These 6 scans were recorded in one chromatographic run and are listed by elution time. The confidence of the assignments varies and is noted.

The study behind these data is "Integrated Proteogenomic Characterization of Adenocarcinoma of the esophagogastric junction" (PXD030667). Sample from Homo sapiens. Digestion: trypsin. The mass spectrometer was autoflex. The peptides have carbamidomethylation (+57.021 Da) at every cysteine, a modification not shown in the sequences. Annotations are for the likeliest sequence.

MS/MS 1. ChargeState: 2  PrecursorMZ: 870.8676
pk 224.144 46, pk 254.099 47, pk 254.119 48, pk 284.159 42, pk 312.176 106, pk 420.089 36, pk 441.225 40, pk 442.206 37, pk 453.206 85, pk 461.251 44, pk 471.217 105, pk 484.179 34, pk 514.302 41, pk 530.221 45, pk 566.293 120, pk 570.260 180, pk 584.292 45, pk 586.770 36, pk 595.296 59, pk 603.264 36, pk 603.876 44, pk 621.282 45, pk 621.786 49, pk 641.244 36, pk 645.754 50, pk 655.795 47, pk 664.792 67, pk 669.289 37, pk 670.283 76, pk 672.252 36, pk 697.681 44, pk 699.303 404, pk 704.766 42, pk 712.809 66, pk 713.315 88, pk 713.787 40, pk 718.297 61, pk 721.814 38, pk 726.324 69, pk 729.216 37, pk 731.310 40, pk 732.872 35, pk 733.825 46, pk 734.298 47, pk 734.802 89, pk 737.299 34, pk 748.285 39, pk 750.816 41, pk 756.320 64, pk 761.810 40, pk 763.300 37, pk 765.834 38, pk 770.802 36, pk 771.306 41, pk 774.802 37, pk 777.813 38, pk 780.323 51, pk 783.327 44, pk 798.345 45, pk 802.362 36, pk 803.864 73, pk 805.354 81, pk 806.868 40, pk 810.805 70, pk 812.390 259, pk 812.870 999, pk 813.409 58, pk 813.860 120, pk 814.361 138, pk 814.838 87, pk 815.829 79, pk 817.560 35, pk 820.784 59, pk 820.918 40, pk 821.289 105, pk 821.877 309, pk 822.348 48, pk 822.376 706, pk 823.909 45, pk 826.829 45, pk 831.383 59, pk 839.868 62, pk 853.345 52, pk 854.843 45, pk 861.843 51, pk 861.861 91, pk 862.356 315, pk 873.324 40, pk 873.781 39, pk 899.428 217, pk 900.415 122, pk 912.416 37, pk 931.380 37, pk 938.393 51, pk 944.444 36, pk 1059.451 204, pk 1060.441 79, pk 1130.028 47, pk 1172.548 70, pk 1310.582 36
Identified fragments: 312.18 y2 +HR; 441.23 y3 +E; 570.26 y4 +E; 699.30 y5 +E; 812.39 y6 +I; 899.43 y7 +S; 1059.45 y8 +C; 530.22 y8(2+); 1172.55 y9 +L; 586.77 y9(2+); 670.28 y10(2+) +S(+79.97); 713.79 y11(2+) +S; 770.80 y12(2+) +N; 621.28 y10-H3PO4(2+); 664.79 y11-H3PO4(2+); 721.81 y12-H3PO4(2+); 761.81 y12-H2O(2+); 471.22 b5-H3PO4; 584.29 b6-H3PO4; 831.38 b8-H3PO4; 944.44 b9-H3PO4; 774.80 b13-H2O(2+); 821.88 precursor-H3PO4(2+); 861.86 precursor-H2O(2+); 862.36 precursor-NH3(2+); 621.79 y10-H3PO4(2+) iso1; 771.31 y12(2+) iso1
Suggested sequence: LSNSS(+79.97)LCSIEEEHR
Confidence: fairly confident, 95%
Also possible: LSNS(+79.97)SLCSIEEEHR, doubtful, 5%

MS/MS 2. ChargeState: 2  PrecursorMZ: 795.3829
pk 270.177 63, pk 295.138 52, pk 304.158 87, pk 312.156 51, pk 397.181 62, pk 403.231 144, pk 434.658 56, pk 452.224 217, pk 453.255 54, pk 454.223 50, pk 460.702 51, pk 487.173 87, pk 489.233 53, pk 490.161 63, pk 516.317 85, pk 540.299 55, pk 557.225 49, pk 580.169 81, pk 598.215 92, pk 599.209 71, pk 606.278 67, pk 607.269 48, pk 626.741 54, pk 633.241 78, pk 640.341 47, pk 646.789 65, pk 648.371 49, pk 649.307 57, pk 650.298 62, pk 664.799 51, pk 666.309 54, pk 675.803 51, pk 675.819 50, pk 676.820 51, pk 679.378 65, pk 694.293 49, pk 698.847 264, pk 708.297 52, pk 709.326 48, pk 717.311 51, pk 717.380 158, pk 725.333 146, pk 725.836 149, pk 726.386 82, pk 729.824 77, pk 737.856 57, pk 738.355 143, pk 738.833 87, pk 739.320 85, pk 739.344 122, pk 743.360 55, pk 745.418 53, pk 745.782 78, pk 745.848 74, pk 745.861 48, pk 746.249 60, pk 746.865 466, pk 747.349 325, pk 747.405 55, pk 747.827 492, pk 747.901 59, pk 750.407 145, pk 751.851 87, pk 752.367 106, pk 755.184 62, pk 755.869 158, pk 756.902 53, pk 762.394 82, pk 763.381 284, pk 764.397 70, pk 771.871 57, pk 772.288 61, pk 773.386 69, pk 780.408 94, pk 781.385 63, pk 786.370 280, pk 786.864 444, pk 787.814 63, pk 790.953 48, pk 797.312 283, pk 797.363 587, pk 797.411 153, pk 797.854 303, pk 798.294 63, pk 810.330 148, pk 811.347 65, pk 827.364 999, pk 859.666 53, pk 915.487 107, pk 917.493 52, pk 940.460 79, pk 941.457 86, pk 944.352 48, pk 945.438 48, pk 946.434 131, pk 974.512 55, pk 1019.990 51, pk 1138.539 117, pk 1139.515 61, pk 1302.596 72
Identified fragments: nothing assigned
Suggested sequence: no confident match

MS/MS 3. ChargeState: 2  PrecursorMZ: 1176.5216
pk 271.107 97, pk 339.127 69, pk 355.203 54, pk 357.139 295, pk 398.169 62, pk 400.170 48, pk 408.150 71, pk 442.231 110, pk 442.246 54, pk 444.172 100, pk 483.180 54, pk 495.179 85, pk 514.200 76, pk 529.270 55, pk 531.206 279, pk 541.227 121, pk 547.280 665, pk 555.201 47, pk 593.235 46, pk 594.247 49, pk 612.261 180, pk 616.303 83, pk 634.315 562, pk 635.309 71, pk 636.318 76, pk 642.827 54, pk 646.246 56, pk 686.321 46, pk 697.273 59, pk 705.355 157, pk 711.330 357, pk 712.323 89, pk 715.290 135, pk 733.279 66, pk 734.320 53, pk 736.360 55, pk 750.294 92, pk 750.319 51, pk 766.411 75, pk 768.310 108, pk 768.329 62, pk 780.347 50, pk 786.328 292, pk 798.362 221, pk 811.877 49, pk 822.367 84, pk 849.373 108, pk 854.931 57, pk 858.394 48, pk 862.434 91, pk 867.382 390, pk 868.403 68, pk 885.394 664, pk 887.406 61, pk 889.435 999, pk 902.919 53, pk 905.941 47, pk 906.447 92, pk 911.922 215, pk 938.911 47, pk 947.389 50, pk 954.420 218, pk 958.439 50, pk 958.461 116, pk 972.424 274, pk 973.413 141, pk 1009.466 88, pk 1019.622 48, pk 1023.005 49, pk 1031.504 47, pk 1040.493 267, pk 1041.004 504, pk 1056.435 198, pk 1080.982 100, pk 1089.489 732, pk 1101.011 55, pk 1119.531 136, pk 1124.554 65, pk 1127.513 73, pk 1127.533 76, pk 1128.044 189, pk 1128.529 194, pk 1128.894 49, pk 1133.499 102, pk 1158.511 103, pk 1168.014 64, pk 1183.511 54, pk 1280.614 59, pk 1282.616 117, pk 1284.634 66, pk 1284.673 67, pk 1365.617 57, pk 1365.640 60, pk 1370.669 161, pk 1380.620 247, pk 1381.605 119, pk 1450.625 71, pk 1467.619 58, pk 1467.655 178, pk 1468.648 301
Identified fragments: 547.28 y5; 634.32 y6 +S; 705.36 y7 +A; 889.44 y9 +PS; 1056.44 y10 +S(+79.97); 1380.62 y13 +PNL; 1467.66 y14 +S; 734.32 y14(2+); 1089.49 y22(2+); 444.17 b5; 531.21 b6 +S; 715.29 b8 +PS; 786.33 b9 +A; 885.39 b10 +V; 972.42 b11 +S; 1183.51 b13 +PN; 529.27 y5-H2O; 616.30 y6-H2O; 958.46 y10-H3PO4; 1450.63 y14-NH3; 862.43 y18-H3PO4(2+); 902.92 y18-NH3(2+); 905.94 y19-H3PO4(2+); 1040.49 y22-H3PO4(2+); 1080.98 y22-NH3(2+); 697.27 b8-H2O; 768.31 b9-H2O; 867.38 b10-H2O; 954.42 b11-H2O; 1365.62 b15-H3PO4; 1127.53 precursor-H3PO4(2+); 1168.01 precursor-NH3(2+); 357.14 internal-SPGD; 442.23 internal-PSAVS; 541.23 internal-PGDSPS; 906.45 y19-H3PO4(2+) iso1; 1041.00 y22-H3PO4(2+) iso1; 1128.04 precursor-H3PO4(2+) iso1; 1468.65 y14 iso1
Suggested sequence: SSPGDSPSAVSPNLS(+79.97)PSASPTSSR
Confidence: confident, 99%

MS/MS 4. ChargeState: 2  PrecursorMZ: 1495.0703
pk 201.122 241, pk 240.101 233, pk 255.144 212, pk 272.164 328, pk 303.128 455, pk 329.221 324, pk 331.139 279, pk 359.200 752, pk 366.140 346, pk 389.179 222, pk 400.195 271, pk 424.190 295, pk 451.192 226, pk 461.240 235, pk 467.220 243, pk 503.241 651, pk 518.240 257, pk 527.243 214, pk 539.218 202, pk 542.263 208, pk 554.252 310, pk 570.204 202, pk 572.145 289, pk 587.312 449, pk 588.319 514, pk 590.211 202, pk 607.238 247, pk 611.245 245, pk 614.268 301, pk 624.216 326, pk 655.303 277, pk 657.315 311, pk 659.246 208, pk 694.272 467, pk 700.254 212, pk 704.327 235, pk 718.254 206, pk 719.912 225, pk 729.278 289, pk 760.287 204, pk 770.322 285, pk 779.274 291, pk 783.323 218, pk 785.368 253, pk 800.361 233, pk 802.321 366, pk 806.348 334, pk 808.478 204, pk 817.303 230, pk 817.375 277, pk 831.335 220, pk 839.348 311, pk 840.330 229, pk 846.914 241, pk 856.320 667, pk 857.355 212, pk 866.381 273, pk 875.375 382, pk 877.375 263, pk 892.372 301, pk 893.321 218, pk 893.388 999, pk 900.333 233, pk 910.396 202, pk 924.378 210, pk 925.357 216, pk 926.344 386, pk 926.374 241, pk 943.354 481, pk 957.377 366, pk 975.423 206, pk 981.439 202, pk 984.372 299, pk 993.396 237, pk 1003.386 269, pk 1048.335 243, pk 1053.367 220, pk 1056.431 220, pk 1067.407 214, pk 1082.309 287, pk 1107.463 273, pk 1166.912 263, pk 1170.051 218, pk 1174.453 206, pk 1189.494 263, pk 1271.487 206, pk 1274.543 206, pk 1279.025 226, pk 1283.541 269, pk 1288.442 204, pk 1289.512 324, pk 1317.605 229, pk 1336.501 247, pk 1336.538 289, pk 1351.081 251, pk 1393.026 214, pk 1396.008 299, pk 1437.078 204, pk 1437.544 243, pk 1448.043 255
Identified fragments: 359.20 y3 +SPR; 587.31 y5 +EV; 817.38 y7 +DD; 984.37 y8 +S(+79.97); 201.12 b2 +SI; 503.24 b5 +SQS; 806.35 b8 +STD; 893.39 b9 +S; 1056.43 b10 +Y; 255.14 y2-NH3; 1053.37 y9-H2O; 1189.49 y11-H3PO4; 760.29 y13-H3PO4(2+); 831.34 y15-H3PO4(2+); 875.38 b9-H2O; 1283.54 b13-H2O; 303.13 internal-SQS
Suggested sequence: SISQSSTDSYSSAAS(+79.97)YTDSS(+79.97)DDEVSPR
Confidence: doubtful, 30%
Also possible: SISQSSTDSYSSAAS(+79.97)YTDS(+79.97)SDDEVSPR, doubtful, 15%; SISQSSTDSYS(+79.97)SAASYTDSS(+79.97)DDEVSPR, doubtful, 5%; SISQSSTDSYSS(+79.97)AASYTDSS(+79.97)DDEVSPR, doubtful, 5%

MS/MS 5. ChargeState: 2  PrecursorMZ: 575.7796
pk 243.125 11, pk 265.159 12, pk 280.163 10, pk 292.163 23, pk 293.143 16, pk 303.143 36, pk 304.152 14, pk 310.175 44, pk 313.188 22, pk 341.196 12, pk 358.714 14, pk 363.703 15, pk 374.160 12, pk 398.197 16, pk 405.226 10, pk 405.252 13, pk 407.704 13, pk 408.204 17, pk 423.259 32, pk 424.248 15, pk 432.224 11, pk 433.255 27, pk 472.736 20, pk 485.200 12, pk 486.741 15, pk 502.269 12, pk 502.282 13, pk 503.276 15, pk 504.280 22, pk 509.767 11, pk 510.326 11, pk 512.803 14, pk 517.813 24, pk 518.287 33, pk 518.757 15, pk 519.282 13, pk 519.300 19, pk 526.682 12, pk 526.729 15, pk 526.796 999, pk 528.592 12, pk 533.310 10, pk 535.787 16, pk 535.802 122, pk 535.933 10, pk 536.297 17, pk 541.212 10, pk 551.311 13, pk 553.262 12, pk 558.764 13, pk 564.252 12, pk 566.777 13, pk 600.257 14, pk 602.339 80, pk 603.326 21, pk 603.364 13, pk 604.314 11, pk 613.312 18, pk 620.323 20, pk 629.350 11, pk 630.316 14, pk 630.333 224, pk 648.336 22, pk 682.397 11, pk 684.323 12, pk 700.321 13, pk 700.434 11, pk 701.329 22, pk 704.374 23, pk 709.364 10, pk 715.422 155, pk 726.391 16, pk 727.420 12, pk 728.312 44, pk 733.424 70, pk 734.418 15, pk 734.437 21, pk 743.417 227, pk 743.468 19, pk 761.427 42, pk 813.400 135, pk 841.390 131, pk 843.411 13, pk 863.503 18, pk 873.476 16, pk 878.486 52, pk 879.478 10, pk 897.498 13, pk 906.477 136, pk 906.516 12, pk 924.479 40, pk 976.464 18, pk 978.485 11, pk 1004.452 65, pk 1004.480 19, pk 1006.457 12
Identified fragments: 310.18 y2 +YK; 423.26 y3 +L; 551.31 y4 +Q; 433.26 b3 +YRL; 600.26 b4 +S(+79.97); 728.31 b5 +Q; 841.39 b6 +L; 1004.45 b7 +Y; 292.16 y2-H2O; 405.25 y3-H2O; 533.31 y4-H2O; 733.42 y6-H3PO4; 813.40 y6-H2O; 303.14 b2-NH3; 502.28 b4-H3PO4; 630.33 b5-H3PO4; 743.42 b6-H3PO4; 906.48 b7-H3PO4; 976.46 a7; 526.80 precursor-H3PO4(2+); 566.78 precursor-H2O(2+)
Suggested sequence: YRLS(+79.97)QLYK
Confidence: fairly confident, 85%

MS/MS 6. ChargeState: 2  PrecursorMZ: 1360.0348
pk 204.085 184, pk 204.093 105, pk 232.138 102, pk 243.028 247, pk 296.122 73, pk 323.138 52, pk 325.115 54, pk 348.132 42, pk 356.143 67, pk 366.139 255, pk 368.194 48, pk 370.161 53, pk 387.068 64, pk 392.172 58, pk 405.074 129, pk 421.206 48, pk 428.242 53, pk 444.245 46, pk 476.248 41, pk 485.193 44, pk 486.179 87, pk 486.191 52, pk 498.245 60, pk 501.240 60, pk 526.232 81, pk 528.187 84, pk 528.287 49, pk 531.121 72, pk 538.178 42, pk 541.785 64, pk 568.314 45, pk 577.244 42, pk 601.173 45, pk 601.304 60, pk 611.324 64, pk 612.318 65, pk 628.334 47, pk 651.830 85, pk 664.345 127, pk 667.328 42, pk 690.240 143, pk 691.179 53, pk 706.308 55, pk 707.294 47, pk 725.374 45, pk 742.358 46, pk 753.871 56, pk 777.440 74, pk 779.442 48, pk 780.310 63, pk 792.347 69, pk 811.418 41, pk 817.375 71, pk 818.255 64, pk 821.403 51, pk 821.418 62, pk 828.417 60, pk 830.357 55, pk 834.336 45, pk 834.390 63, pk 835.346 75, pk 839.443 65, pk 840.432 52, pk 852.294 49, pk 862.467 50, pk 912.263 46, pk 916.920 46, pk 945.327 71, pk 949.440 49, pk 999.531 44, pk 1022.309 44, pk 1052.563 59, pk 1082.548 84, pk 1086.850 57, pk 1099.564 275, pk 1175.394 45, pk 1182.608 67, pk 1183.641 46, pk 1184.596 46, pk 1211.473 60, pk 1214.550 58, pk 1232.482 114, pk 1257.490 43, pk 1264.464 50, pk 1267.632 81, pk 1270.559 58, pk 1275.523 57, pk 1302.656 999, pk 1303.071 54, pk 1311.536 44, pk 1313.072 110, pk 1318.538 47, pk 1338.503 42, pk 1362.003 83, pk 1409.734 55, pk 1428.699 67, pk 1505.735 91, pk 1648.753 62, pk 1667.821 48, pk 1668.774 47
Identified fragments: nothing assigned
Suggested sequence: unassigned